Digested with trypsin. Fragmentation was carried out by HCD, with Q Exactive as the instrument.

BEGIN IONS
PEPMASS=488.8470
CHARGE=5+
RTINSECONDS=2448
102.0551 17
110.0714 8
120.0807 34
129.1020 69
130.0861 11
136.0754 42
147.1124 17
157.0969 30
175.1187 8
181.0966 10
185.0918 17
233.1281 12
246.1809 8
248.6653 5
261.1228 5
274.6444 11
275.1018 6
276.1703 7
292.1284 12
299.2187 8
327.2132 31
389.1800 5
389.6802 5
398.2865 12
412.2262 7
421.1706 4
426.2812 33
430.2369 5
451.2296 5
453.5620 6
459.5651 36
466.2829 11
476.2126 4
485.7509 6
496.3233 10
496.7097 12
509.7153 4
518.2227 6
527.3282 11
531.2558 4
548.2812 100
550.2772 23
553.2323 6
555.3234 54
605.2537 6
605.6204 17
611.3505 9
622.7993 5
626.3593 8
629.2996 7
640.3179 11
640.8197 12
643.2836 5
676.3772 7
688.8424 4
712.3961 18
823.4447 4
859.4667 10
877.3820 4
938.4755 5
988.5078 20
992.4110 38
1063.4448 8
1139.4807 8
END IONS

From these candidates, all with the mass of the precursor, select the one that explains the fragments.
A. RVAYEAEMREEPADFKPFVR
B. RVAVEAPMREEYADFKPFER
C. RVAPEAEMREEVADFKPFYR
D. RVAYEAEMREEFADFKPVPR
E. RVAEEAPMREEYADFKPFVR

The answer is RVAVEAPMREEYADFKPFER, option B. Tally of matched b and y ions: 2 for A, 14 for B, 2 for C, 2 for D and 2 for E.

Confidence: high, 99%
Annotated peaks: 102.0551: imm. E, 120.0807: b2-NH3++, 136.0754: imm. Y, 175.1187: y1, 274.6444: y4++, 276.1703: internal-FK, 299.2187: a3, 327.2132: b3, 398.2865: a4, 412.2262: y6++, 426.2812: b4, 451.2296: y3, 527.3282: a5, 531.2558: y4-NH3, 548.2812: y4, 555.3234: b5, 605.6204: y14+++, 626.3593: b6, 629.2996: y15+++, 643.2836: internal-PMREE, 676.3772: y5, 823.4447: y6, 938.4755: y7
Likely co-fragmented peptide: SPYQEFTDHLVK, 3+, precursor 488.58. Ions: 147.1124: y1, 185.0918: b2, 246.1809: y2, 476.2126: b4, 496.3233: y4, 605.2537: b5, 611.3505: y5, 712.3961: y6, 859.4667: y7, 988.5078: y8